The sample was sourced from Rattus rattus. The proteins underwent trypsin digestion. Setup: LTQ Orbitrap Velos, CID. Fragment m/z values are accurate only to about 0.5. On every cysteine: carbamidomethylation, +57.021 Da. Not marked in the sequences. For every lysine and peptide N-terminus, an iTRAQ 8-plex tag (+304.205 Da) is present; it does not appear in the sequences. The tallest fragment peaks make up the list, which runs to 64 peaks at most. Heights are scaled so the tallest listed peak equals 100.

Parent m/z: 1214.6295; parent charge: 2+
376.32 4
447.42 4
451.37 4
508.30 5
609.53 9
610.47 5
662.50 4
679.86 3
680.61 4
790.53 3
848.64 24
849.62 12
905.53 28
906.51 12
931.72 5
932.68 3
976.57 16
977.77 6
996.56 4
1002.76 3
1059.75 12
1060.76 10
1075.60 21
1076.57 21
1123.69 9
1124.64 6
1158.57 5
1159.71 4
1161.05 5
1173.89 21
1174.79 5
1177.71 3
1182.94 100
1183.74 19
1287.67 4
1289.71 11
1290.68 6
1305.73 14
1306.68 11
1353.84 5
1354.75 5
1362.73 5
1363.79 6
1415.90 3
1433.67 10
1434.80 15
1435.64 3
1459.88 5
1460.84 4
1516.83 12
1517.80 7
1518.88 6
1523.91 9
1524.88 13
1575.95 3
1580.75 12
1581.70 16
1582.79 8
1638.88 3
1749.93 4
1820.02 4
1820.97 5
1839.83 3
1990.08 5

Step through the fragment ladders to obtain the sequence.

The precursor at m/z 1214.6295 with charge 2+ has a neutral mass of 2427.244 Da.

y ions read from the C-terminal end; the starting point is water plus a proton (19.018):
y1 451.37: +432.35 = K(+304.21)
y2 508.30: +56.93 = G
y3 609.53: +101.23 = T
y4 680.61: +71.08 = A
y6 848.64: +168.03 = a gap, perhaps A + P
y(n) 1123.69: +275.05 = a gap, perhaps C(+57.02) + D, or F + Q, or M(+15.99) + Q
y(n) 1353.84: +230.15 = a gap, perhaps D + D, or E + T, or M + V
y(n) 1523.91: +170.07 = a gap, perhaps A + V, or G + L/I
y(n) 1638.88: +114.97 = D
How far from the last y ion to MH+? 789.37 = a gap, not read here

For the b series, read from the N-terminus and start from a proton (1.007):
b1 376.32: +375.31 = A with the terminal +304.21
b2 447.42: +71.10 = A
b(n) 790.53: +343.11 = a gap, not read here
b(n) 905.53: +115.00 = D
b(n) 976.57: +71.04 = A
b(n) 1075.60: +99.03 = V
b(n) 1305.73: +230.13 = a gap, perhaps D + D, or E + T, or M + V
b(n) 1362.73: +57.00 = G
b(n) 1433.67: +70.94 = A
b(n) 1580.75: +147.08 = maybe F, or M(+15.99)
b(n) 1820.02: +239.27 = a gap, not read here
Difference between MH+ less water and the last b ion: 590.22 = a gap, not read here

What the steps support is AA[343.11]DAV[230.13]GA[147.08][168.03]ATGK; they leave the rest open.

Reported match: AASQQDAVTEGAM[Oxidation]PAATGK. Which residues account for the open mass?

SQQ weighs 343.149, for the gap of 343.11.
TE weighs 230.090, for the gap of 230.13.
M[Oxidation] weighs 147.035, for the gap of 147.08.
PA weighs 168.090, for the gap of 168.03.
The whole peptide comes to 2427.253 Da, against 2427.244 measured.

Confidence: 99%
Peak assignments:
* 451.37 = y1
* 508.30 = y2
* 609.53 = y3
* 680.61 = y4
* 848.64 = y6
* 1123.69 = y9
* 1353.84 = y11
* 1523.91 = y13
* 1638.88 = y14
* 376.32 = b1
* 447.42 = b2
* 790.53 = b5
* 905.53 = b6
* 976.57 = b7
* 1075.60 = b8
* 1305.73 = b10
* 1362.73 = b11
* 1433.67 = b12
* 1580.75 = b13
* 1820.02 = b16
* 1434.80 = y12-18
* 1749.93 = y15-17
* 1158.57 = b9-18
* 1287.67 = b10-18
* 1415.90 = b12-18
* 610.47 = y3 13C
* 849.62 = y6 13C
* 906.51 = b6 13C
* 977.77 = b7 13C
* 1124.64 = y9 13C
* 1306.68 = b10 13C
* 1354.75 = y11 13C
* 1363.79 = b11 13C
* 1435.64 = y12-18 13C
* 1820.97 = b16 13C